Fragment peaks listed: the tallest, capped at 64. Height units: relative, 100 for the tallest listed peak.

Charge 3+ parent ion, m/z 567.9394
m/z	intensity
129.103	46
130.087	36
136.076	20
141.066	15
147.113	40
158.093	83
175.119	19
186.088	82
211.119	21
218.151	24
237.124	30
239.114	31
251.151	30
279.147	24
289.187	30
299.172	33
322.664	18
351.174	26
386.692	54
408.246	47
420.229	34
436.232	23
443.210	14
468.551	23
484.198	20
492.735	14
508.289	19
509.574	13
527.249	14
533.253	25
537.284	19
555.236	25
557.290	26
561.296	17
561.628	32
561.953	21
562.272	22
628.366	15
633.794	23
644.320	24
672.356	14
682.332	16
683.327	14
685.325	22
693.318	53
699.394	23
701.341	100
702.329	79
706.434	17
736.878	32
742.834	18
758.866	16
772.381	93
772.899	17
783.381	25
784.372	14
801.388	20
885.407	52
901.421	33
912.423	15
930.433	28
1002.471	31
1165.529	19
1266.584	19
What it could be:
* NAIHTYTQ[Deamidated]AGSHMAAK, 99%
Modifications: deamidation on Q8; Intensity explained: 71%; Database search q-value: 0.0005; Precursor neutral mass: 1700.796 Da
Ion assignments: 701.34 is y7 | 772.38 is y8 | 158.09 is a2 | 186.09 is b2 | 702.33 is y13²⁺ | 386.69 is y8²⁺ | 693.32 is y13-H2O²⁺ | 129.10 is y1-H2O | 147.11 is y1 | 130.09 is y1-NH3 | 420.23 is y4 | 299.17 is b3 | 901.42 is y9 | 239.11 is int HT | 1002.47 is y10 | 289.19 is y3 | 251.15 is int IH | 930.43 is b8 | 557.29 is y5 | 351.17 is y7²⁺ | 783.38 is b7-H2O | 644.32 is y6 | 218.15 is y2 | 279.15 is y5²⁺ | 468.55 is y13³⁺ | 633.79 is y12²⁺ | 436.23 is b4 | 211.12 is int HT-CO | 801.39 is b7 | 136.08 is imm(Y) | 537.28 is b5 | 1266.58 is y12 | 1165.53 is y11 | 742.83 is b14²⁺ | 322.66 is y6²⁺ | 682.33 is b6-H2O | 758.87 is y14²⁺ | 912.42 is b8-H2O | 492.74 is y10-H2O²⁺

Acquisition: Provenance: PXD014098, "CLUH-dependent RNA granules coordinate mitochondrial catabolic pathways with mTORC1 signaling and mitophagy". The sample analysed here came from Mus musculus. Sample conditions: material: primary hepatocytes; genotype: liver-specific Cluh knockout. enzyme=trypsin. Fragmentation: HCD; instrument: Q Exactive.